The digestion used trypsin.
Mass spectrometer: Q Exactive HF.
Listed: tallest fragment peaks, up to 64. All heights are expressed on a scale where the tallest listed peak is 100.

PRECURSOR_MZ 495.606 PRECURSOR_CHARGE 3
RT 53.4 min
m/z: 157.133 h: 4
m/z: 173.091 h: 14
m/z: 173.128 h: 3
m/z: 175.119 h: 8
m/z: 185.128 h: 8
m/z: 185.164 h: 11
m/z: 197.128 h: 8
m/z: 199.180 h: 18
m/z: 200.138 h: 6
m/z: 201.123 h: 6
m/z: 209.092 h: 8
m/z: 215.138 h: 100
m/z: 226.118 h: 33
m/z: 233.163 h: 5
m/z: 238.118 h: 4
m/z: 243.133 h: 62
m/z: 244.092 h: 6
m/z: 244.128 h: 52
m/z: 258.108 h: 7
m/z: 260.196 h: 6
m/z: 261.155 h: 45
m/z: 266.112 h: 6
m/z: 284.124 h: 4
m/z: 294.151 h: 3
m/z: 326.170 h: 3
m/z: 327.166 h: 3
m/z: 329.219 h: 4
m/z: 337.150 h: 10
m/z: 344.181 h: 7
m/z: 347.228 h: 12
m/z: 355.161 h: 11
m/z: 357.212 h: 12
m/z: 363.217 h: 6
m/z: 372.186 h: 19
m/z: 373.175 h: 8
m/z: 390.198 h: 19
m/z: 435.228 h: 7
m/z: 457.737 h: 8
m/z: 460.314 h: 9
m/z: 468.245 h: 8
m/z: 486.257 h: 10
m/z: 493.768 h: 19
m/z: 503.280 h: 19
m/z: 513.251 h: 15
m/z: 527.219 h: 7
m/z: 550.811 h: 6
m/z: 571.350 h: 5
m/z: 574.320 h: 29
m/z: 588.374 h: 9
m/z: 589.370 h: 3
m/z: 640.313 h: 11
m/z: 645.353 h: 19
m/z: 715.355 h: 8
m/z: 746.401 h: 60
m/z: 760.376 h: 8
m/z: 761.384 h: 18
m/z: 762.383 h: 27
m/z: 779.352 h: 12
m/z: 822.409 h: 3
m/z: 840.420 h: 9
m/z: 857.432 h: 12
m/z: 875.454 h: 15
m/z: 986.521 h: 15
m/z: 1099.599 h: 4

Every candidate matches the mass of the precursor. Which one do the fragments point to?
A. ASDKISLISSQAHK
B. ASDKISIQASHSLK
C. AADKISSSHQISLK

C, sequence AADKISSSHQISLK. Matched b and y ions by option: 0 for A, 2 for B and 11 for C.

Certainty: 0.99
Labelled peaks: b8-NH3++ = 372.19 | y9++ = 493.77 | y9 = 986.52 | b10++ = 513.25 | y3 = 347.23 | y4 = 460.31 | y5 = 588.37 | b8 = 760.38 | b3 = 258.11 | y6++ = 363.22 | y2 = 260.20 | y5-NH3 = 571.35 | y10 = 1099.60 | y3-H2O = 329.22